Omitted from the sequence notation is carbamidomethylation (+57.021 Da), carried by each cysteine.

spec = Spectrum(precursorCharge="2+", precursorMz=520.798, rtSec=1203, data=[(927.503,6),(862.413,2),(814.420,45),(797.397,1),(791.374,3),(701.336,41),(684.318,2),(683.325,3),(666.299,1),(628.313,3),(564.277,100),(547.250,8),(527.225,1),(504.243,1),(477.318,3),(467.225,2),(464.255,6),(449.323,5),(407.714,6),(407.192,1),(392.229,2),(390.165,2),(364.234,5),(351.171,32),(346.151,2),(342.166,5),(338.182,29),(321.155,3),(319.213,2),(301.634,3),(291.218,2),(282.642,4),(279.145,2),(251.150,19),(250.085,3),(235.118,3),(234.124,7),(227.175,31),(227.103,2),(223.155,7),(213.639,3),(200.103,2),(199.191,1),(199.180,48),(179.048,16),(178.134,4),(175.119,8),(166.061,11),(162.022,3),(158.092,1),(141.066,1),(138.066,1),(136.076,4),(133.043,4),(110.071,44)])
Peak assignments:
m/z 175.12: y1
m/z 338.18: y2
m/z 467.23: y3
m/z 564.28: y4
m/z 282.64: y4^2
m/z 701.34: y5
m/z 351.17: y5^2
m/z 814.42: y6
m/z 407.71: y6^2
m/z 927.50: y7
m/z 464.26: y7^2
m/z 227.18: b2
m/z 477.32: b4
m/z 158.09: y1-NH3
m/z 321.16: y2-NH3
m/z 547.25: y4-NH3
m/z 683.33: y5-H2O
m/z 342.17: y5-H2O^2
m/z 797.40: y6-NH3
m/z 199.18: a2
m/z 449.32: a4
m/z 223.16: internal IH-CO
m/z 227.10: internal PE
m/z 235.12: internal HP
m/z 251.15: internal IH
m/z 364.23: internal IIH
m/z 390.17: internal PEY
m/z 527.23: internal HPEY
m/z 110.07: Imm-H
m/z 136.08: Imm-Y
ID: IIIHPEYR
Reliability: very high
Modified residues: none
Elemental formula: C49H77N13O12
Calculated mass: 1039.5815 Da
Bond coverage: 7 of 7
Order not shown by the fragments: none

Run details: This one is from Xenopus laevis. The sample: material: calvaria bone (frontoparietal); time: stage NF60 (metamorphic tadpole). Enzyme used for proteolysis: trypsin. Note that the data were acquired on Q Exactive HF-X with HCD fragmentation.